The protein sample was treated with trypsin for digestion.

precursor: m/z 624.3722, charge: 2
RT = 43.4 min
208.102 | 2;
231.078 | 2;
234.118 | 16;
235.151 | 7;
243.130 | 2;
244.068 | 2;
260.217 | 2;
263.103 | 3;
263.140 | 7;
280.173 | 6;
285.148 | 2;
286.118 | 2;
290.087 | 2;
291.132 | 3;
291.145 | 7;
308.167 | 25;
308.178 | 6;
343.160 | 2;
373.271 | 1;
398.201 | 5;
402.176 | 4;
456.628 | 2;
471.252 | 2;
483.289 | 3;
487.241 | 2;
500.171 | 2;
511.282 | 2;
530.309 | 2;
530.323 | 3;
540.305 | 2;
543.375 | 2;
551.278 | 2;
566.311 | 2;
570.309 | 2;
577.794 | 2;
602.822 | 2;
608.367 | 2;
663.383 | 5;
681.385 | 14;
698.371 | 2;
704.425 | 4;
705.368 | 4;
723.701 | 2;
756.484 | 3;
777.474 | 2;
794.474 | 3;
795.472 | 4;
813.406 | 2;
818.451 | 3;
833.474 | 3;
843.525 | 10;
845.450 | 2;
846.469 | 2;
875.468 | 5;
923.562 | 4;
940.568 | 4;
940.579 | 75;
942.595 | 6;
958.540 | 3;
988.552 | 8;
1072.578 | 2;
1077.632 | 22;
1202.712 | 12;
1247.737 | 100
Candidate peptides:
- (+57.02)-LHPSVNLGIIK: tentative, 45%
- (+57.02)-LHPSVNIGIIK: tentative, 45%
- another sequence or form: doubtful, 10%
Measured neutral mass: 1246.730 Da
Marked peaks (top candidate): a2+ at 280.17, b2+ at 308.17, int(PSVN) at 398.20, int(PSVNL) at 511.28, y10-H2O++ at 530.32, y5+ at 543.38, b6+ at 705.37, y7+ at 756.48, b7+ at 818.45, y8+ at 843.53, b8+ at 875.47, y9-NH3+ at 923.56, y9+ at 940.58, b9+ at 988.55, y10+ at 1077.63, precursor+ at 1247.74